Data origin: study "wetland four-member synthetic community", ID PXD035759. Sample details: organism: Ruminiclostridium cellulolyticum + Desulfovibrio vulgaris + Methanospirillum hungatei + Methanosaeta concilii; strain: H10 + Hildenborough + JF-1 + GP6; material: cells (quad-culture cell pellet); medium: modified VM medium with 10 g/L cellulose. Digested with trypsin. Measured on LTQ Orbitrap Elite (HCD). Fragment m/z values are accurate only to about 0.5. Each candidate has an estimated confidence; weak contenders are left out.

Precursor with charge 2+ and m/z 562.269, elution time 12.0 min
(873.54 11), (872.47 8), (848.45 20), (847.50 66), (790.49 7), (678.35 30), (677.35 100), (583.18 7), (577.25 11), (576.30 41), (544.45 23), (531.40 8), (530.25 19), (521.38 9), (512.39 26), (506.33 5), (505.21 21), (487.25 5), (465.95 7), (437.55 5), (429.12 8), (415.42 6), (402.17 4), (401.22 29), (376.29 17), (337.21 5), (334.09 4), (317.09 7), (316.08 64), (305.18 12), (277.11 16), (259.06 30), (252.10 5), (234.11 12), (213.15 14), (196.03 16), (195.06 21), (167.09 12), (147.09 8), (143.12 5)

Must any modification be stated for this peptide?
Yes, the following: oxidation on M2.

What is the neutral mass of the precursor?
1122.523 Da; that is (m/z − 1.00728) times 2.

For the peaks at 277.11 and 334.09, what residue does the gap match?
The distance between the peaks is 56.98, which fits the residue mass of glycine (G), 57.02.

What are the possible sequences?
EM(ox)GLTAEAASK - 99%

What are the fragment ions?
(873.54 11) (none), (872.47 8) (b9-H2O), (848.45 20) (y9 isotope), (847.50 66) (y9), (790.49 7) (y8), (678.35 30) (y7 isotope), (677.35 100) (y7), (583.18 7) (none), (577.25 11) (y6 isotope), (576.30 41) (y6), (544.45 23) (none), (531.40 8) (b5-H2O isotope), (530.25 19) (b5-H2O), (521.38 9) (none), (512.39 26) (none), (506.33 5) (y5 isotope), (505.21 21) (y5), (487.25 5) (y5-H2O), (465.95 7) (none), (437.55 5) (none), (429.12 8) (b4-H2O), (415.42 6) (y9-H2O++), (402.17 4) (none), (401.22 29) (none), (376.29 17) (y4), (337.21 5) (none), (334.09 4) (b3), (317.09 7) (none), (316.08 64) (b3-H2O), (305.18 12) (y3), (277.11 16) (b2), (259.06 30) (b2-H2O), (252.10 5) (none), (234.11 12) (y2), (213.15 14) (none), (196.03 16) (none), (195.06 21) (none), (167.09 12) (none), (147.09 8) (y1), (143.12 5) (none)

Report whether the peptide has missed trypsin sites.
There are none.